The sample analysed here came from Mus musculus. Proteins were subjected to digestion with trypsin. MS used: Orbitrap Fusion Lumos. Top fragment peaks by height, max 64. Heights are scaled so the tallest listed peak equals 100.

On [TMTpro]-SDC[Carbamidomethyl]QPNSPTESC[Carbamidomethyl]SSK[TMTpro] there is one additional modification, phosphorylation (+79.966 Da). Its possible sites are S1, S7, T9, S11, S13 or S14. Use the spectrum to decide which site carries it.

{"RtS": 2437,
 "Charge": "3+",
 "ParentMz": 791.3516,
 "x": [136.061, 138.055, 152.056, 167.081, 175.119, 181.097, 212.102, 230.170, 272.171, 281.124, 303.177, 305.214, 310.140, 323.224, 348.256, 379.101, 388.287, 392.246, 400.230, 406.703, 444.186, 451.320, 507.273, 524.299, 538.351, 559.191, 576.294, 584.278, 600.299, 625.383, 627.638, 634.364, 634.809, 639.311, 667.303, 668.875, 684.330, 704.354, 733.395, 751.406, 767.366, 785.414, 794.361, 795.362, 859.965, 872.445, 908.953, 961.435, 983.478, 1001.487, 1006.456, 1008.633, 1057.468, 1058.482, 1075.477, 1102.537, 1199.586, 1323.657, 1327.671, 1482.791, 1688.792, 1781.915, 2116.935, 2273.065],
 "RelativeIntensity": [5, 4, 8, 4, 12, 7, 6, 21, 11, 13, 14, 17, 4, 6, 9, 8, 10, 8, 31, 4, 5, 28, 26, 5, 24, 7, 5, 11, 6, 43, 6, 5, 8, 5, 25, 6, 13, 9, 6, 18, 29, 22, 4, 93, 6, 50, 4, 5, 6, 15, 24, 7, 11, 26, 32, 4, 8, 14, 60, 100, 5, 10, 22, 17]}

The site that agrees with y8^2 at 600.299, y7 at 1102.537 and y8 at 1199.586 is S7 and not T9. Looking at y5 at 872.445, y6 at 1001.487 and y8 at 1199.586, the match is with S7, not with S11. Fits S7, not S1: b2 at 507.273, b3 at 667.303 and b4 at 795.362. S7 is the site: [TMTpro]-SDC[Carbamidomethyl]QPNS[Phospho]PTESC[Carbamidomethyl]SSK[TMTpro].

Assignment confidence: 99%
Fragment ions:
| m/z | ion |
|---|---|
| 212.102 | internal PN |
| 305.214 | tag ion |
| 379.101 | internal PNS[Phospho] |
| 392.246 | b1 |
| 451.320 | y1 |
| 507.273 | b2 |
| 538.351 | y2 |
| 600.299 | y8^2 |
| 625.383 | y3 |
| 634.809 | y9-98^2 |
| 639.311 | a3 |
| 667.303 | b3 |
| 767.366 | a4 |
| 785.414 | y4 |
| 795.362 | b4 |
| 872.445 | y5 |
| 983.478 | y6-18 |
| 1001.487 | y6 |
| 1006.456 | b6 |
| 1075.477 | b7-98 |
| 1102.537 | y7 |
| 1199.586 | y8 |